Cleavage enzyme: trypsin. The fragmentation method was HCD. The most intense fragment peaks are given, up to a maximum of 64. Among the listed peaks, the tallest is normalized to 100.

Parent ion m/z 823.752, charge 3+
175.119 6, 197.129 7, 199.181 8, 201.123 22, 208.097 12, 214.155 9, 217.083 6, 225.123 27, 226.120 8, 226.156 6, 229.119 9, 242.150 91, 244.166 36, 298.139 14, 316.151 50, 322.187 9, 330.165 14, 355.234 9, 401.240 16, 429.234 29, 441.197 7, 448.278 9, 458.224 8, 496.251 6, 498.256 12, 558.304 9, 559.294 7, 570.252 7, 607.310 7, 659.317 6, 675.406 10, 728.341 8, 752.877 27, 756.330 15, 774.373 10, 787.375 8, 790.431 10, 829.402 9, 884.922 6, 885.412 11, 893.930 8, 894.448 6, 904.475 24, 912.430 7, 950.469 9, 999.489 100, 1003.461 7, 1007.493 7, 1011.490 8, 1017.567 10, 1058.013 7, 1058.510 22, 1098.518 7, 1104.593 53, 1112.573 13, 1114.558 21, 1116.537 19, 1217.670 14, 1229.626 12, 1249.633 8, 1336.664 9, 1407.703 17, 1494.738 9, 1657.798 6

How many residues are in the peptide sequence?
Length: 21 residues.

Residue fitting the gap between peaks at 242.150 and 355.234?
It works out to 113.084, which fits leucine or isoleucine (L/I) (residue mass 113.084).

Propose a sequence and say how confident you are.
LQLTDIQYSASHIPQSEQWPK
P(correct): 0.99

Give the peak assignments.
int. DI-CO 201.12
a2 214.16
int. TD 217.08
b2-NH3 225.12
int. PQ 226.12
y2-H2O 226.16
int. DI 229.12
b2 242.15
y2 244.17
int. LTD 330.17
b3 355.23
int. QLTD 458.22
y4 558.30
int. PQSEQ 570.25
int. PQSEQW 756.33
y6 774.37
y14^2+ 829.40
y15-NH3^2+ 884.92
y7-NH3 885.41
y8 999.49
y17^2+ 1007.49
y18^2+ 1058.01
y9 1112.57
y19^2+ 1114.56
y10 1249.63
y11 1336.66
y12 1407.70
y13 1494.74
y14 1657.80

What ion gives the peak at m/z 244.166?
The peak at m/z 244.166 is the ion y2, which here means the last 2 residues (PK), charge 1+.

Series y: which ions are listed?
y2, y4, y6, y8, y9, y10, y11, y12, y13, y14, y17, y18 and y19.

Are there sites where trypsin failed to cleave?
Count: 0.